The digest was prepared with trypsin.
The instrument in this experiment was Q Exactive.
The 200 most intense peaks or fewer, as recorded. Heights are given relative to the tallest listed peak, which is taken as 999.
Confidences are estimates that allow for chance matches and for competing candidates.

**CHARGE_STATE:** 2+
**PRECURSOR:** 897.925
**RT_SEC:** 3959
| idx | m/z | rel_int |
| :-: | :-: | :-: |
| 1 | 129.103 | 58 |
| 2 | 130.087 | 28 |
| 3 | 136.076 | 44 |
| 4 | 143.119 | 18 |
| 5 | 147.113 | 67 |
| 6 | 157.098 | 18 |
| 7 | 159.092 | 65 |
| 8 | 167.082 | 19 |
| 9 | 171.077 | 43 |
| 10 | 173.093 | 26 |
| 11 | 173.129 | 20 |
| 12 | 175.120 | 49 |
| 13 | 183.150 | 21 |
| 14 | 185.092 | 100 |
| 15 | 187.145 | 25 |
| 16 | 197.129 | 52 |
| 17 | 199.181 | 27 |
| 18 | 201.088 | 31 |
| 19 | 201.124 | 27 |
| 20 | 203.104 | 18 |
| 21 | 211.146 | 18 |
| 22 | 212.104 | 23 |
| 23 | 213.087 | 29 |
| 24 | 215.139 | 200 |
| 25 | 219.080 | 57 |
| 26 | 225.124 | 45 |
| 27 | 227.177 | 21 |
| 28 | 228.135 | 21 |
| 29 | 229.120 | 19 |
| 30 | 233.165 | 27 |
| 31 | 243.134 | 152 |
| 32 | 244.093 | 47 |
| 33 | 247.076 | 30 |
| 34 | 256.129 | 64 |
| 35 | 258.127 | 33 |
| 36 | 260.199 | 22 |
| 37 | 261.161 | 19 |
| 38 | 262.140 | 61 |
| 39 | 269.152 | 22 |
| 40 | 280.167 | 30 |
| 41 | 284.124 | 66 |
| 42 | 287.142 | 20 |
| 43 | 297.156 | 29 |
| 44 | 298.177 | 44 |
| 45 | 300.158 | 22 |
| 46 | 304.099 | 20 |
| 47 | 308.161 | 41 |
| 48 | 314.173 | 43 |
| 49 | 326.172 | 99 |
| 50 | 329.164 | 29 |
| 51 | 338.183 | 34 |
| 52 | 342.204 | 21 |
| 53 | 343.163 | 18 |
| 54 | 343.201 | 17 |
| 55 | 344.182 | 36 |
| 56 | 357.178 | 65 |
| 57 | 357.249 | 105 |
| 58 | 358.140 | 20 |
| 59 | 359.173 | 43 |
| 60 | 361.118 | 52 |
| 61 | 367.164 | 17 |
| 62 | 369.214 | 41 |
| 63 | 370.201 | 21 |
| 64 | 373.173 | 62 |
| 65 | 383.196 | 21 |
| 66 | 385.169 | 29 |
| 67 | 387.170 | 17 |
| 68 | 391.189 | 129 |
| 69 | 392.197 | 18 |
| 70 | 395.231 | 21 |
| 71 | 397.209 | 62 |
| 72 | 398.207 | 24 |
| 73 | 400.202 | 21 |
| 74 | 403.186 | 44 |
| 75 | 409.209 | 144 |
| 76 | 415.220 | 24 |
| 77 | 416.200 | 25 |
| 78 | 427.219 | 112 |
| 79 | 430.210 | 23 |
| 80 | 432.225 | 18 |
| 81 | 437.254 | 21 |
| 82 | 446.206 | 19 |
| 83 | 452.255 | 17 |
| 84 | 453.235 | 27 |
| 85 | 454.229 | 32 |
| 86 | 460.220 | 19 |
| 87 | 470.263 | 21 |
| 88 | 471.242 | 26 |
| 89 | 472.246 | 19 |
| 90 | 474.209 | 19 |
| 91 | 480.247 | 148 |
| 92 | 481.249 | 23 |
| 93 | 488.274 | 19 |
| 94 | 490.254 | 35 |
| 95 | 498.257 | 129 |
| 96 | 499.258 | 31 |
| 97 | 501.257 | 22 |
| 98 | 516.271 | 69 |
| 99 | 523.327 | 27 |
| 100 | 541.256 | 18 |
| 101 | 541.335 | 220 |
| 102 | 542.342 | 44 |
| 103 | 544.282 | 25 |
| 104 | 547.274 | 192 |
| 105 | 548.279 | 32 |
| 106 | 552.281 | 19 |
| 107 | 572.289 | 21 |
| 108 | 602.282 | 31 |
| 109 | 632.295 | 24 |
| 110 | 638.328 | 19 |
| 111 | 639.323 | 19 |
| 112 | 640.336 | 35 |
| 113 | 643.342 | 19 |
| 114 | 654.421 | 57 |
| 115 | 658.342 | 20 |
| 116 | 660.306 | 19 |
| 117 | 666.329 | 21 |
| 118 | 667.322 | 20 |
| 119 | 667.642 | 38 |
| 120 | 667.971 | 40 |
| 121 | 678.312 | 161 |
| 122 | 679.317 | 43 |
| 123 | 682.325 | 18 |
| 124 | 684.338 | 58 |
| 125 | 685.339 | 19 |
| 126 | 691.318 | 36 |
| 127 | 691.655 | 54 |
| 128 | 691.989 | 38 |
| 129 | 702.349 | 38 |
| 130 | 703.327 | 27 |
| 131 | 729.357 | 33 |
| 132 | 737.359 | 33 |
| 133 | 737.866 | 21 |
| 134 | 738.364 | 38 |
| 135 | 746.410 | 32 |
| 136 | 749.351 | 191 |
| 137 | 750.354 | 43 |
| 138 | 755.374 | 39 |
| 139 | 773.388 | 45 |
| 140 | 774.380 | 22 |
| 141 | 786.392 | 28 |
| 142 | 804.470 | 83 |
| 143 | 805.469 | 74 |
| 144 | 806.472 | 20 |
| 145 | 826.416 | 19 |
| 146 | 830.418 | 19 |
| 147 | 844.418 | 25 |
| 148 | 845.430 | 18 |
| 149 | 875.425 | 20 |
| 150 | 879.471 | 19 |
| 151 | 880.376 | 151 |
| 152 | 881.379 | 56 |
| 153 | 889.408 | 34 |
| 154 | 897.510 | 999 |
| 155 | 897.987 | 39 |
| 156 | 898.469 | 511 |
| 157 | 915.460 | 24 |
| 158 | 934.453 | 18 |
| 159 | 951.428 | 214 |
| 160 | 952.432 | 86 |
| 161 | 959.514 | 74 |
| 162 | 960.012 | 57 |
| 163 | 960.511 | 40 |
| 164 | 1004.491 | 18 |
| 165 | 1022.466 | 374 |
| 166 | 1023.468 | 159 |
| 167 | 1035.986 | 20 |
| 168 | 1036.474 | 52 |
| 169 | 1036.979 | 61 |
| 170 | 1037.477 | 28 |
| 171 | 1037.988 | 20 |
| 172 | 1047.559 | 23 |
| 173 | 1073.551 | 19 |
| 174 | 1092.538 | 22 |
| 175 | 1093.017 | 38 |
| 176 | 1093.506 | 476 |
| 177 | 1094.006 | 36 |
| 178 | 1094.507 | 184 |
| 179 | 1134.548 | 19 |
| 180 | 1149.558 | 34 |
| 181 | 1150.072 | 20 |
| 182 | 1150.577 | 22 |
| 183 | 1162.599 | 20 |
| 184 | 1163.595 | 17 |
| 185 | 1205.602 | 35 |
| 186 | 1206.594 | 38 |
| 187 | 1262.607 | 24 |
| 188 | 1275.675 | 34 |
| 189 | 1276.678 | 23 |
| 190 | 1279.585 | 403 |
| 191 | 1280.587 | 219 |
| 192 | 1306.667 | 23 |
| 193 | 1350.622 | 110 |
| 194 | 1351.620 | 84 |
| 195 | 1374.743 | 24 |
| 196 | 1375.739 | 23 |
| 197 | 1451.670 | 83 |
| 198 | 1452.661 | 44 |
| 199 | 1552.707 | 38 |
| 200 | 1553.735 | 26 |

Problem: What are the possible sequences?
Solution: ELTTAWAAAMAMGVEDK
Conf.: near certain, 99%

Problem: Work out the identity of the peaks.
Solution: 129.103 y1-H2O | 130.087 y1-NH3 | 147.113 y1 | 157.098 internal GV | 159.092 imm. W | 173.093 internal TA | 185.092 internal TT-H2O | 201.124 internal VE-CO | 203.104 internal TT | 215.139 a2 | 225.124 b2-H2O | 229.120 internal VE | 243.134 b2 | 258.127 internal AW | 262.140 y2 | 326.172 b3-H2O | 329.164 internal AWA | 344.182 b3 | 359.173 internal TAW | 373.173 y3-H2O | 400.202 internal AWAA | 427.219 b4-H2O | 430.210 internal TAWA | 460.220 internal TTAW | 472.246 y4-H2O | 488.274 a5 | 490.254 y4 | 498.257 b5-H2O | 499.258 b5-H2O 13C | 516.271 b5 | 547.274 y5 | 548.279 y5 13C | 660.306 y6-H2O | 678.312 y6 | 679.317 y6 13C | 684.338 b6-H2O | 685.339 b6-H2O 13C | 702.349 b6 | 749.351 y7 | 750.354 y7 13C | 755.374 b7-H2O | 773.388 b7 | 774.380 b7 13C | 826.416 b8-H2O | 844.418 b8 | 845.430 b8 13C | 889.408 prec-NH3 2+ | 915.460 b9 | 951.428 y9 | 952.432 y9 13C | 1022.466 y10 | 1023.468 y10 13C | 1093.506 y11 | 1094.507 y11 13C | 1279.585 y12 | 1280.587 y12 13C | 1350.622 y13 | 1351.620 y13 13C | 1451.670 y14 | 1452.661 y14 13C | 1552.707 y15 | 1553.735 y15 13C

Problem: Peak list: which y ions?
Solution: y1, y2, y4, y5, y6, y7, y9, y10, y11, y12, y13, y14 and y15.

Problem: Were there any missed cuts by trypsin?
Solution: Zero missed sites.

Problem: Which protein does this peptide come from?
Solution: Thiol:disulfide interchange protein (dsbA, A0A6L9JK43), residues 89 to 105.

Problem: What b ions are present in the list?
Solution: b2, b3, b5, b6, b7, b8 and b9.